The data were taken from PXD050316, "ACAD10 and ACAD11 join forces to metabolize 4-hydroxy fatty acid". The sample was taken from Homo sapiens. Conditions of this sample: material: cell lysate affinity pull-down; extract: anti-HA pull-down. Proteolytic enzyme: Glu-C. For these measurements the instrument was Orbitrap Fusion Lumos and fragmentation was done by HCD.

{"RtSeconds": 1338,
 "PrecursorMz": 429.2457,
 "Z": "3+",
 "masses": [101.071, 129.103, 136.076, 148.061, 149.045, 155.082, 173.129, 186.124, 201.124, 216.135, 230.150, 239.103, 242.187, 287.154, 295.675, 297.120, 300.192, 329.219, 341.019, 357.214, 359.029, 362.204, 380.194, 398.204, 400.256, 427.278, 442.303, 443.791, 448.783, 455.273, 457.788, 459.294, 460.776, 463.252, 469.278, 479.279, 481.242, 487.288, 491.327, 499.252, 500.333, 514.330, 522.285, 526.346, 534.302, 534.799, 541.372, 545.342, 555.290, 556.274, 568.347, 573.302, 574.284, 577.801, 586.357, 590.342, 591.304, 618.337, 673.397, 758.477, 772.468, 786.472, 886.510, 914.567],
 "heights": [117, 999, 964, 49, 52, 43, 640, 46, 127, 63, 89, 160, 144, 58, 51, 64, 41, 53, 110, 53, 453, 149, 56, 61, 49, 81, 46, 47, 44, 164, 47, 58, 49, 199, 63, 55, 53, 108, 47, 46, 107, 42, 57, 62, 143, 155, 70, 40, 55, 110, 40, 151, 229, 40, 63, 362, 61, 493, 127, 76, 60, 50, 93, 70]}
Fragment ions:
y1	148.061
y4	545.342
y5	673.397
y6	772.468
y7	886.510
y8^2	479.279
b2	201.124
y9-H2O^2	534.302
y9-NH3^2	534.799
a2	173.129
imm. Q	101.071
Suggested sequence: SLQANVQRLKE (confident, 99%)
Modifications: none | Elemental formula: C54H96N18O18 | Bonds covered: 7 of 10 | Source protein: Large ribosomal subunit protein eL13 (RPL13, P26373) | Position in protein: 109-119 | Order not fixed by the main ion series: S1-L2, R8-K10